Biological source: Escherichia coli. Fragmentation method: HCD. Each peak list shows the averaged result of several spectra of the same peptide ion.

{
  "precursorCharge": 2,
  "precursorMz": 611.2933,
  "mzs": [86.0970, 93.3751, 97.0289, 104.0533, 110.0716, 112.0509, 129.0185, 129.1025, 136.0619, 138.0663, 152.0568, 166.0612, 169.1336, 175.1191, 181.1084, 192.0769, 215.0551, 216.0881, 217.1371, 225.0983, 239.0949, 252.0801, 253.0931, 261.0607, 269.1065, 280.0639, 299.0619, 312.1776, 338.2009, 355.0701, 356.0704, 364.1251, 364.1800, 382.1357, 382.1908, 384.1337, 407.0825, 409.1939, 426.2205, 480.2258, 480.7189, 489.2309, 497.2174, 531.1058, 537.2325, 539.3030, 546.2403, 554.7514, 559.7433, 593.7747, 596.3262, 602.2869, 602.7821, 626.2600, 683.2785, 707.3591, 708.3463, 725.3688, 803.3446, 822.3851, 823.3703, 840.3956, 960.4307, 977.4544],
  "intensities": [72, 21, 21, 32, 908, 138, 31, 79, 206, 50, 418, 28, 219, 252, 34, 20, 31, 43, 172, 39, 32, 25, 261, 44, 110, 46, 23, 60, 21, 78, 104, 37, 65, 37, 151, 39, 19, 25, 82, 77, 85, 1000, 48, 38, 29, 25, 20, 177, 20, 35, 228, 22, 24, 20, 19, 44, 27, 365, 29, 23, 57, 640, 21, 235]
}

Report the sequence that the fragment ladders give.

Neutral mass 1220.572 Da (precursor m/z 611.2933, 2+).

y series (read from the C-terminus; start 19.018, water plus a proton):
y1 175.1191: +156.1013 = R
y2 312.1776: +137.0585 = H
y3 426.2205: +114.0429 = N
y4 539.3030: +113.0825 = L/I
y5 596.3262: +57.0232 = G
y6 725.3688: +129.0426 = E
y7 840.3956: +115.0268 = D
y8 977.4544: +137.0588 = H
MH+ - last y ion: 244.12 = tentatively F + P, or L/I + M, order unknown

Stepping through the b ions from the N-terminus, beginning from a proton (1.007):
b? 382.1908: +381.1835 = an open gap
b? 497.2174: +115.0266 = D
b? 626.2600: +129.0426 = E
b? 683.2785: +57.0185 = G

The steps fix [244.12 Da]HDEGLNHR, where a mass stands for residues that they leave open. Leu and Ile weigh the same, so both are written L.

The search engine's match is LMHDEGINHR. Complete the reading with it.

LM accounts for the 244.12 gap (calc. 244.125).
The whole peptide comes to 1220.572 Da, against 1220.572 measured.

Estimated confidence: firm, 99%
Fragment ions: 86.0970 (Imm-L/I), 104.0533 (Imm-M), 110.0716 (Imm-H), 175.1191 (y1+), 217.1371 (a2+), 225.0983 (int. HD-CO), 253.0931 (int. HD), 269.1065 (int. MH), 312.1776 (y2+), 364.1251 (int. HDE-H2O), 364.1800 (b3-H2O+), 382.1357 (int. HDE), 382.1908 (b3+), 384.1337 (int. MHD), 409.1939 (y3-NH3+), 426.2205 (y3+), 480.2258 (y8-H2O++), 480.7189 (y8-NH3++), 489.2309 (y8++), 497.2174 (b4+), 539.3030 (y4+), 546.2403 (y9-NH3++), 554.7514 (y9++), 596.3262 (y5+), 602.2869 (precursor-H2O++), 602.7821 (precursor-NH3++), 626.2600 (b5+), 683.2785 (b6+), 707.3591 (y6-H2O+), 708.3463 (y6-NH3+), 725.3688 (y6+), 822.3851 (y7-H2O+), 823.3703 (y7-NH3+), 840.3956 (y7+), 960.4307 (y8-NH3+), 977.4544 (y8+)